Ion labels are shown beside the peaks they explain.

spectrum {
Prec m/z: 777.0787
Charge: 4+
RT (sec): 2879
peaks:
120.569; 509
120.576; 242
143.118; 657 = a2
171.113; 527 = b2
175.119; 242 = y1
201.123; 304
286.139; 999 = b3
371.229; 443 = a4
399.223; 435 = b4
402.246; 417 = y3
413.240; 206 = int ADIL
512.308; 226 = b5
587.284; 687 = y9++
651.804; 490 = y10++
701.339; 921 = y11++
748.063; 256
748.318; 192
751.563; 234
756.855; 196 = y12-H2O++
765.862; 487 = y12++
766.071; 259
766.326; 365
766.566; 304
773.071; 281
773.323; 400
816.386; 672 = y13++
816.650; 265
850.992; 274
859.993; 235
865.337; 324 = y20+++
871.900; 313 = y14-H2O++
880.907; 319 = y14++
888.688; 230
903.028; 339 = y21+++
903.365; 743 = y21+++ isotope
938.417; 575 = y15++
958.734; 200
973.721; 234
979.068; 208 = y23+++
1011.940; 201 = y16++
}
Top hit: VADILFNEQM(ox)DETEVEERNEQDVQR + an iron(III) ion in place of three protons (+52.911 Da) (site open) (0.90)
Protein: Condensin complex subunit dpy-26 (dpy-26, G5EGE9)

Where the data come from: The analysed material came from Caenorhabditis elegans. The study asks how the C. elegans dosage compensation condensin IDC is recruited to the X chromosomes and identifies SDC-3 as an adaptor binding the DPY-27 elbow. Purified recombinant condensin IDC subcomplexes and SDC-3 fragments were cross-linked with BS3 and analysed by cross-linking mass spectrometry to support cryo-EM structural modelling. Sample details: treatment: BS3 cross-linking; dose: 0.5 mM BS3; extract: in-gel trypsin digest of cross-linked bands. The protein sample was treated with trypsin for digestion. Source instrument: Orbitrap Ascend.